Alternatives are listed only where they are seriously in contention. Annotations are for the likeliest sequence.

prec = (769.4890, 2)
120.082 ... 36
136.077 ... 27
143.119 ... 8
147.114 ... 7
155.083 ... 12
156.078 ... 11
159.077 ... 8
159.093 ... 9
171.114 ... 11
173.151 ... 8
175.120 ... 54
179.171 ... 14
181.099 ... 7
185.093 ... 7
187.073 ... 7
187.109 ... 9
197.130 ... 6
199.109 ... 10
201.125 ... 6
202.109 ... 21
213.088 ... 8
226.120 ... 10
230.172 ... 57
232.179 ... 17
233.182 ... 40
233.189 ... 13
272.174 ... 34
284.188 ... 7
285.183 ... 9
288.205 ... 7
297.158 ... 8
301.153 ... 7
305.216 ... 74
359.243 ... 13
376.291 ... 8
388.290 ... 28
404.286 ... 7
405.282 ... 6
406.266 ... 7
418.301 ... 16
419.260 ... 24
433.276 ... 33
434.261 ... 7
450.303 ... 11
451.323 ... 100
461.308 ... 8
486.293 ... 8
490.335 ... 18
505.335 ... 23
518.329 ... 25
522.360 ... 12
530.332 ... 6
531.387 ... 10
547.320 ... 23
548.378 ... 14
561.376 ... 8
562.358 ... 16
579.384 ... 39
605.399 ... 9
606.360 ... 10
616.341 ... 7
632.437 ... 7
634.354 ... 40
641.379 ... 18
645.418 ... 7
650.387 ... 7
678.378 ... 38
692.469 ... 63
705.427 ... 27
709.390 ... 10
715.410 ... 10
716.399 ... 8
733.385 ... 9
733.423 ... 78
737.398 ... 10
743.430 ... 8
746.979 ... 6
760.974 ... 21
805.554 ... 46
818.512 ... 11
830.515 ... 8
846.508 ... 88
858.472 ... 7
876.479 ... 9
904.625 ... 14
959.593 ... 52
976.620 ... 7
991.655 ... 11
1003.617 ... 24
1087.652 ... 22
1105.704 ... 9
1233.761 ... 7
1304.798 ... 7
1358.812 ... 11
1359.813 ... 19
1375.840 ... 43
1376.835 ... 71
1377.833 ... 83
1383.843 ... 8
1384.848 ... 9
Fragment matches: y1 (451.323); y2 (579.384); y3 (692.469); y4 (805.554); y5 (904.625); y6 (991.655); y7 (1105.704); b1 (433.276); b2 (547.320); b3 (634.354); b4 (733.423); b5 (846.508); b6 (959.593); b7 (1087.652); y2-18 (561.376); y2-17 (562.358); b3-18 (616.341); b4-18 (715.410); b4-17 (716.399); a1 (405.282); a3 (606.360); a4 (705.427); a5 (818.512); parent-17^2+ (760.974); int. NSV (301.153); whole tag (305.216)
Call: [TMTpro]-QNSVLLQK[TMTpro] [0.99]
Molecular formula: C56[13C]14H122N14[15N]4O19
Monoisotopic mass: 1536.9485 Da
Precursor error: +9.7 ppm
Backbone bonds with an ion: 7 of 7
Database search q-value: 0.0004
Protein's organism: Mus musculus
Order taken from the database: none

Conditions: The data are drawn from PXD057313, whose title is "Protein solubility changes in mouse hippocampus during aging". Species of origin: Mus musculus. Recorded for this sample: run type: fraction series; material: hippocampus; fraction: 7. The proteins had been digested by trypsin. Which instrument and fragmentation? Orbitrap Exploris 480 and HCD.